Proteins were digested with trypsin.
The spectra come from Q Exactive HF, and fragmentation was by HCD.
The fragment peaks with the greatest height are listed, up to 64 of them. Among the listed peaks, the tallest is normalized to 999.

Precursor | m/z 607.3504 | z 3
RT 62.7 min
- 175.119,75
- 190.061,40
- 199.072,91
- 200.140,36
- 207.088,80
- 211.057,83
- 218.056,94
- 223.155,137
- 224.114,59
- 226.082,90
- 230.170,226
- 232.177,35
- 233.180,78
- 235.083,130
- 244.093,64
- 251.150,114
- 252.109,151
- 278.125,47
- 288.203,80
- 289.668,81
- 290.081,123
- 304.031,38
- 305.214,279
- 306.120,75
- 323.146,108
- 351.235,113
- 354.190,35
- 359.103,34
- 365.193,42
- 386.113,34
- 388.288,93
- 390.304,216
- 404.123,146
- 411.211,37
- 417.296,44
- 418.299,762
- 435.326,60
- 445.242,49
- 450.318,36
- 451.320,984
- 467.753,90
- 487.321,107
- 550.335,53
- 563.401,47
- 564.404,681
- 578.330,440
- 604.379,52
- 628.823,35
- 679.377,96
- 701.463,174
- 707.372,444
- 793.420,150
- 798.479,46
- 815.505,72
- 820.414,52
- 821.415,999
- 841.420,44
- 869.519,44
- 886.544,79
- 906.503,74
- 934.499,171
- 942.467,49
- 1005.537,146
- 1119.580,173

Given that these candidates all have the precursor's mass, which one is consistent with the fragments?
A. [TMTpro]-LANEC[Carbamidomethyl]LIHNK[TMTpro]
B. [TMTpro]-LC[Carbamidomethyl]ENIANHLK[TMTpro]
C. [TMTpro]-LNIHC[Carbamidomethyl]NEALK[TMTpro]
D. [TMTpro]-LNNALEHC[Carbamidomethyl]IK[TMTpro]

B, which is [TMTpro]-LC[Carbamidomethyl]ENIANHLK[TMTpro]. Series b and y, matched ions: 4 for A, 14 for B, 4 for C and 4 for D.

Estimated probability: 0.99
Identified fragments:
  451.320 y1
  564.404 y2
  701.463 y3
  351.235 y3++
  815.505 y4
  886.544 y5
  418.299 b1
  578.330 b2
  707.372 b3
  821.415 b4
  934.499 b5
  1005.537 b6
  1119.580 b7
  628.823 b8++
  798.479 y4-NH3
  869.519 y5-NH3
  390.304 a1
  550.335 a2
  679.377 a3
  793.420 a4
  906.503 a5
  223.155 internal HL-CO
  224.114 internal NH-CO
  226.082 internal EN-H2O
  244.093 internal EN
  251.150 internal HL
  252.109 internal NH
  290.081 internal C[Carbamidomethyl]E
  323.146 internal ANH
  365.193 internal NHL
  386.113 internal C[Carbamidomethyl]EN-H2O
  404.123 internal C[Carbamidomethyl]EN
  305.214 cleaved tag